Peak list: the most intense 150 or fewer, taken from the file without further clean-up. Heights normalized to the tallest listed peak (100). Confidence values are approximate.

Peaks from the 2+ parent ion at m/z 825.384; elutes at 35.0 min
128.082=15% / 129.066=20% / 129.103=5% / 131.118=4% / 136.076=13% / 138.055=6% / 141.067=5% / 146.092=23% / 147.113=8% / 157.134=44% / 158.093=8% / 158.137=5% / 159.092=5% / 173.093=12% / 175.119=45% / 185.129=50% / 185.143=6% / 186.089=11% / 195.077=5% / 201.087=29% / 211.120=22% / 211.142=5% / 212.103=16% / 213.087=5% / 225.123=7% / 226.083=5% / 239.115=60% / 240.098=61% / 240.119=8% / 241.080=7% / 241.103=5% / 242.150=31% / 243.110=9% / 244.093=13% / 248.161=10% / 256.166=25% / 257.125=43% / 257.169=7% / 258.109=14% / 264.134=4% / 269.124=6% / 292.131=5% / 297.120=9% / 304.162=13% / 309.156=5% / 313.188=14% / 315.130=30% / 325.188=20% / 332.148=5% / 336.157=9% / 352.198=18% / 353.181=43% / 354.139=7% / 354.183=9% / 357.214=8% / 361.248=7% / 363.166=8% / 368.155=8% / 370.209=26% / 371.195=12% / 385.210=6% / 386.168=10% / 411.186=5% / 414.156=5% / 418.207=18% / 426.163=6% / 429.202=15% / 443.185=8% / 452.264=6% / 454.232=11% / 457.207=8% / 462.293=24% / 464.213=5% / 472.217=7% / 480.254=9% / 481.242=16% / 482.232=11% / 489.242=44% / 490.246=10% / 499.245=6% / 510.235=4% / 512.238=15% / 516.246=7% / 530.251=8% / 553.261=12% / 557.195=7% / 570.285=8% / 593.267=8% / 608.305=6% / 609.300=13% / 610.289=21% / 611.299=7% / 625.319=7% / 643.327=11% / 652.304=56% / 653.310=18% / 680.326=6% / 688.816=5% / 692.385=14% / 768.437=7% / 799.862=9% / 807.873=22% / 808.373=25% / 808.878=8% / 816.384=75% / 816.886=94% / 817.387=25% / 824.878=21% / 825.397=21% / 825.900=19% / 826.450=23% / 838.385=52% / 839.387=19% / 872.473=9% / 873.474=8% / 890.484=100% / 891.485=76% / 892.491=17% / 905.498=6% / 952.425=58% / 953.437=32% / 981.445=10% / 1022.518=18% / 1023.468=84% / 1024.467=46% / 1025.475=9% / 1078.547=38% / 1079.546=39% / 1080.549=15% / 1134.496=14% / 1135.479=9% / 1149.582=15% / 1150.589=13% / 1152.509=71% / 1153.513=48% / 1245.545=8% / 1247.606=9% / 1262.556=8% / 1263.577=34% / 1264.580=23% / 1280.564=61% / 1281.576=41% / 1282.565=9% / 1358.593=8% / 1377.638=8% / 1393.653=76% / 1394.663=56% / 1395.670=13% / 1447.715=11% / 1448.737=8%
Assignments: 175.119 is y1+, 304.162 is y2+, 418.207 is y3+, 489.242 is y4+, 652.304 is y5+, 838.385 is y6+, 952.425 is y7+, 1023.468 is y8+, 512.238 is y8++, 1152.509 is y9+, 1280.564 is y10+, 1393.653 is y11+, 257.125 is b2+, 370.209 is b3+, 158.093 is y1-NH3+, 472.217 is y4-NH3+, 411.186 is y6-NH3++, 1134.496 is y9-H2O+, 1135.479 is y9-NH3+, 1262.556 is y10-H2O+, 688.816 is y11-NH3++, 239.115 is b2-H2O+, 240.098 is b2-NH3+, 352.198 is b3-H2O+, 353.181 is b3-NH3+, 480.254 is b4-H2O+, 481.242 is b4-NH3+, 609.300 is b5-H2O+, 610.289 is b5-NH3+, 981.445 is b8-NH3+, 816.384 is p-H2O++, 173.093 is internal EA-CO, 186.089 is internal AN, 201.087 is internal EA, 226.083 is internal NE-H2O, 242.150 is internal QL, 244.093 is internal NE, 258.109 is internal QE, 297.120 is internal EAN-H2O, 315.130 is internal EAN, 371.195 is internal LQE, 136.076 is imm. Y, 159.092 is imm. W, 240.119 is b2-H2O+ 13C, 241.103 is b2-NH3+ 13C, 354.183 is b3-NH3+ 13C, 490.246 is y4+ 13C, 653.310 is y5+ 13C, 816.886 is p-H2O++ 13C, 817.387 is p-H2O++ 13C2, 839.387 is y6+ 13C, 953.437 is y7+ 13C, 1024.467 is y8+ 13C, 1025.475 is y8+ 13C2, 1153.513 is y9+ 13C, 1281.576 is y10+ 13C, 1394.663 is y11+ 13C, 1395.670 is y11+ 13C2
Plausible peptides:
1. QQLQEANWYANER, 90%
Formula: C71H104N22O24
Calculated mass: 1648.7594 Da
Observed mass: 1648.753 Da
Stretches of unproven order: none
Probable co-eluting peptide: AIAENAGMPTTETLTK (2+, m/z 824.42): 147.113 is y1+, 185.129 is b2+, 248.161 is y2+, 256.166 is b3+, 361.248 is y3+, 385.210 is b4+, 462.293 is y4+, 570.285 is b6+, 692.385 is y6+, 890.484 is y8+, 1078.547 is y10+, 1149.582 is y11+

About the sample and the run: The digestion used trypsin. The peptide ions were fragmented by HCD.